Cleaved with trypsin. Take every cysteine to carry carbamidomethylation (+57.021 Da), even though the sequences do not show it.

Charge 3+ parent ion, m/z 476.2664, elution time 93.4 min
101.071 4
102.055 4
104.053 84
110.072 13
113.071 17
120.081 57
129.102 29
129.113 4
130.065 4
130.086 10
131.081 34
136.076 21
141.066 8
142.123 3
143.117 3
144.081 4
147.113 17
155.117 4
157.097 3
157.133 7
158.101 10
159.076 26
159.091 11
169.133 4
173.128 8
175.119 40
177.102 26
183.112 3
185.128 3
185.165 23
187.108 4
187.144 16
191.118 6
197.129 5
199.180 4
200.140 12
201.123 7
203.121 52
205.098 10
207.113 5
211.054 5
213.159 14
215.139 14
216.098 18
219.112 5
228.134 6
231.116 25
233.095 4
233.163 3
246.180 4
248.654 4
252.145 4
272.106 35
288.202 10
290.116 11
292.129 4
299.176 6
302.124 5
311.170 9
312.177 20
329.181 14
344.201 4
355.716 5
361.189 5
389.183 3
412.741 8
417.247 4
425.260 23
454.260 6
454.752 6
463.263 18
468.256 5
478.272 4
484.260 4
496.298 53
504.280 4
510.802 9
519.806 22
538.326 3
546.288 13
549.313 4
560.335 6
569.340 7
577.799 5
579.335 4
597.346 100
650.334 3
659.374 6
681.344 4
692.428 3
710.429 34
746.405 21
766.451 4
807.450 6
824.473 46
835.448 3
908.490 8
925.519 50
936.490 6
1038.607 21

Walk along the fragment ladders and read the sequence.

The precursor, m/z 476.2664 with charge state 3+, has neutral mass 1425.777 Da.

For the y series, read from the C-terminus and start from water plus a proton (19.018):
y1 175.119: +156.101 = R
y2 312.177: +137.058 = H
y3 425.260: +113.083 = L/I
y4 496.298: +71.038 = A
y5 597.346: +101.048 = T
y6 710.429: +113.083 = L/I
y7 824.473: +114.044 = N
y8 925.519: +101.046 = T
y9 1038.607: +113.088 = L/I
Step from the last y ion to MH+: 388.18 = an open gap

From a start of one proton (1.007), the b ions read from the N-terminal end:
b2 159.076: +158.069 = a gap, perhaps A + S, or G + T
b3 290.116: +131.040 = M
b4 389.183: +99.067 = V

These steps get as far as (158.069 Da)MVLTNLTALHR, leaving the gaps open. L = Leu or Ile.

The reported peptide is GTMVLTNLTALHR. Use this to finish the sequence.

158.069: GT, 158.069 by calculation
The peptide's calculated mass is 1425.776 Da.

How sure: 99%
Peak identities:
597.346: y5
104.053: immonium M
496.298: y4
203.121: int MV-CO
925.519: y8
824.473: y7
175.119: y1
272.106: b3-H2O
710.429: y6
131.081: a2
159.076: b2
231.116: int MV
425.260: y3
185.165: int VL-CO
519.806: y9^2
1038.607: y9
312.177: y2
463.263: y8^2
216.098: int TN
187.144: int LT-CO
213.159: int VL
329.181: int LTN
215.139: int LT
110.072: immonium H
200.140: int NL-CO
290.116: b3
311.170: int LTN-H2O
510.802: y9-H2O^2
412.741: y7^2
141.066: b2-H2O
908.490: y8-NH3
569.340: y10^2
157.133: int AL-CO
454.752: y8-NH3^2
228.134: int NL
454.260: y8-H2O^2
560.335: y10-H2O^2
299.176: y5^2
807.450: y7-NH3
355.716: y6^2
197.129: int LT-H2O
361.189: a4
233.095: int TM
344.201: int MVL
129.113: immonium R
484.260: b5-H2O
248.654: y4^2
579.335: y5-H2O
389.183: b4
185.128: int AL
692.428: y6-H2O
Probable co-eluting peptide: GFSLEELR [z=2] - b2 205.098, y2 288.202, b3 292.129, y3 417.247, y4 546.288, y5 659.374, y6 746.405